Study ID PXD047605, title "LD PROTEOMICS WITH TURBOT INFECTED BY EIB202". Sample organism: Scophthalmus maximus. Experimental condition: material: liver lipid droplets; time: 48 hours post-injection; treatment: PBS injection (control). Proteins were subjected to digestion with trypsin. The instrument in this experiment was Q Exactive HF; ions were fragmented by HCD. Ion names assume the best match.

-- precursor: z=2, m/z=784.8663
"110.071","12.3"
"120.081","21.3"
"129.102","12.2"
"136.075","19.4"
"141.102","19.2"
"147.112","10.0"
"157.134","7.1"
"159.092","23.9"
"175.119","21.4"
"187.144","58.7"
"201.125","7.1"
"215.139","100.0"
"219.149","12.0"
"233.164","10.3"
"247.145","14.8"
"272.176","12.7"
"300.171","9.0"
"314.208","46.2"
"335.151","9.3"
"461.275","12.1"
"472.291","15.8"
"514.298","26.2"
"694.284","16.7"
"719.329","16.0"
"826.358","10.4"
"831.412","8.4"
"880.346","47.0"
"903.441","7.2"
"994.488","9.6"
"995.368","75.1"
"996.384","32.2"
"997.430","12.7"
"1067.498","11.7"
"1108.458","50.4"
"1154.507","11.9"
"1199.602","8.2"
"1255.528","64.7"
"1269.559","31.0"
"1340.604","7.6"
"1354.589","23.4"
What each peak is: y_1 +R at 175.119, y_2 +C[Carbamidomethyl] at 335.151, y_5 +TEE at 694.284, y_7 +GE at 880.346, y_8 +N[Deamidated] at 995.368, y_9 +L at 1108.458, y_10 +F at 1255.528, y_11 +V at 1354.589, b_2 +TL at 215.139, b_3 +V at 314.208, b_4 +F at 461.275, a_2 at 187.144, int. VF-CO at 219.149, int. VF at 247.145, immonium F at 120.081
Interpretation: TLVFLN[Deamidated]GETEEC[Carbamidomethyl]R (99%)
Modified residues: deamidation on N6 and carbamidomethylation on C12; Monoisotopic mass: 1567.7188 Da; Mass error: -0.5 ppm; Explained intensity: 62%; Bonds covered: 8 of 12; Observed mass: 1567.718 Da; Residues whose order the peaks leave open: T1-L2, G7-E8, T9-E11